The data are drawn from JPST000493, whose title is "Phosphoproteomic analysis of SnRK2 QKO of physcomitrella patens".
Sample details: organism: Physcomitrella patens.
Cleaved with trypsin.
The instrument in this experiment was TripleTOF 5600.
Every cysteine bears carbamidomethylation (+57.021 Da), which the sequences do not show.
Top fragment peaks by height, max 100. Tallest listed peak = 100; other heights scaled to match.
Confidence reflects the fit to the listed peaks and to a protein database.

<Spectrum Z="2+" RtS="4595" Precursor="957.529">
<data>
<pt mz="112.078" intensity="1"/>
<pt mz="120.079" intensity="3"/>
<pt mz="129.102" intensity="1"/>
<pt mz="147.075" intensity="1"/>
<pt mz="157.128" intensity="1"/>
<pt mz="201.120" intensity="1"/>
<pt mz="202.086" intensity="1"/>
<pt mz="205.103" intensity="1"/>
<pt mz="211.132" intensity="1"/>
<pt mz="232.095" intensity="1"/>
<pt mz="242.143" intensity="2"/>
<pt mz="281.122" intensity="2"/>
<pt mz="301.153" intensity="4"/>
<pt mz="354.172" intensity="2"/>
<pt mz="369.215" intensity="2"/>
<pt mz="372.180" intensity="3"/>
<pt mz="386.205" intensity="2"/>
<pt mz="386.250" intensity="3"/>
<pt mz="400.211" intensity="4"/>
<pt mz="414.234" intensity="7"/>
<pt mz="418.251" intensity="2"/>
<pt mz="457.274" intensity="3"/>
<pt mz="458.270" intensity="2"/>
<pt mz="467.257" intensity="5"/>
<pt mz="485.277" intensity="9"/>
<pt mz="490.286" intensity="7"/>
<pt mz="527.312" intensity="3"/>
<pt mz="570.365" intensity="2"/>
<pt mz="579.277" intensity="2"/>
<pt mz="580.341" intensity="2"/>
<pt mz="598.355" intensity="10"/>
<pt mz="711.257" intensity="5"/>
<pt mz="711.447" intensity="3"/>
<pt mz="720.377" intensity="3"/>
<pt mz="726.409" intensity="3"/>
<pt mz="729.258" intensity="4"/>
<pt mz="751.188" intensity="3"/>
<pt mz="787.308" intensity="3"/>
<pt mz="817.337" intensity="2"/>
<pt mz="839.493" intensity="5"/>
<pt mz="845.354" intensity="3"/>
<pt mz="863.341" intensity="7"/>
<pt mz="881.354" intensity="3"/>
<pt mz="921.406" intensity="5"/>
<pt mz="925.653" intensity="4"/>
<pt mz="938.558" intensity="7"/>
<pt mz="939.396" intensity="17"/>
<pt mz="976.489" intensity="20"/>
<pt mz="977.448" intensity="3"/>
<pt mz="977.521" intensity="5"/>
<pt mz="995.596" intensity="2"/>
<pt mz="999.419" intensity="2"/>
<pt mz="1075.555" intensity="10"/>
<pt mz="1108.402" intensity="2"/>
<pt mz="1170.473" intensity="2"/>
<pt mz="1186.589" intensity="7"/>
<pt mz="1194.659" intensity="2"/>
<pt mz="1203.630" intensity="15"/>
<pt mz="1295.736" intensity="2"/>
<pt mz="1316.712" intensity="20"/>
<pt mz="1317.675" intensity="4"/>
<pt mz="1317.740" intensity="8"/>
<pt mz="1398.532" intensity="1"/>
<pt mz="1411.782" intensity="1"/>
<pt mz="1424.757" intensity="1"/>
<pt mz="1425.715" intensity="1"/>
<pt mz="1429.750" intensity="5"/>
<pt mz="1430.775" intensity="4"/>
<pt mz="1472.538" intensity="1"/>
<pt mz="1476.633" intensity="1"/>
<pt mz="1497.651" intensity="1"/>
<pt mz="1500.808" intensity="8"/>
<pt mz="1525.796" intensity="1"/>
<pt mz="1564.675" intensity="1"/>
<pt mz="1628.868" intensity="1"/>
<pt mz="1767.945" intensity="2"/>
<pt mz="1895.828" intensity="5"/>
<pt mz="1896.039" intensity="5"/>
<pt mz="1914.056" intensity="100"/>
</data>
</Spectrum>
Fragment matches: 129.102 (y1-H2O), 201.120 (b2), 301.153 (internal AQT), 414.234 (b5), 457.274 (a6), 467.257 (b6-H2O), 485.277 (b6), 490.286 (y4), 580.341 (b7-H2O), 598.355 (b7), 711.447 (b8), 720.377 (y6), 839.493 (b9), 938.558 (b10), 976.489 (y9), 995.596 (b11), 1075.555 (y10), 1186.589 (y11-NH3), 1203.630 (y11), 1295.736 (b14), 1316.712 (y12), 1411.782 (y13-H2O), 1424.757 (b15), 1500.808 (y14), 1525.796 (b16), 1767.945 (b18), 1914.056 (precursor)
Likeliest peptide: LSGGVAIIQVGAQTETELK - 99%
Chemical formula: C83H144N22O29; Intensity explained: 62%; Backbone bonds with an ion: 13 of 18; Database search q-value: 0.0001; Precursor neutral mass: 1913.043 Da